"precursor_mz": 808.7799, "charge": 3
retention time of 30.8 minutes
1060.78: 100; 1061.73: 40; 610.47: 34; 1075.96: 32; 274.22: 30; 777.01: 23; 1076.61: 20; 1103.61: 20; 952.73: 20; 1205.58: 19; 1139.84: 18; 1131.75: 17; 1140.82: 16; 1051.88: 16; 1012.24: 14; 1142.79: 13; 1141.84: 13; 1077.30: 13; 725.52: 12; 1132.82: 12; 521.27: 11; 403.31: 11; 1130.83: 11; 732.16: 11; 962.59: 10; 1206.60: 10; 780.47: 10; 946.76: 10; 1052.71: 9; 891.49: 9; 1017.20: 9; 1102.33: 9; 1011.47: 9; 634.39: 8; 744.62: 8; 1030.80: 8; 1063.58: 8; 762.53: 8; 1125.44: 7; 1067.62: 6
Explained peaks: y2 = 274.22; y3 = 403.31; y6 = 1063.58; y7++ = 610.47; y9++ = 732.16; y13++ = 952.73; y14++ = 1017.20; b2 = 521.27; b3 = 634.39; b4 = 762.53; b6 = 962.59; b8 = 1205.58; b12++ = 1011.47; b13++ = 1075.96; b14++ = 1125.44; b8 13C = 1206.60
ID: (itraq8)-SEIQAEQDRK(itraq8)VEEVR
Conf.: 99%
Modifications: an iTRAQ 8-plex tag on the N-terminus and an iTRAQ 8-plex tag on K10 | Mass error: -2.1 ppm | Matched intensity: 36% | Backbone bonds with an ion: 10 of 14 | Observed mass: 2423.318 Da

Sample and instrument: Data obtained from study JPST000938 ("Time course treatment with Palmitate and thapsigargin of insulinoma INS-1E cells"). The sample originates from Rattus rattus. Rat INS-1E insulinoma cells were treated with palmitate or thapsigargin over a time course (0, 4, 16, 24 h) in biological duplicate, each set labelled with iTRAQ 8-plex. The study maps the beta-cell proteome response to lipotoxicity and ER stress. Conditions of this sample: material: INS-1E insulinoma cells; strain: INS-1E. Protein cleavage by trypsin. Acquisition details: instrument LTQ Orbitrap Velos, fragmentation CID. Low-resolution MS/MS; allow 0.5 m/z on fragment masses.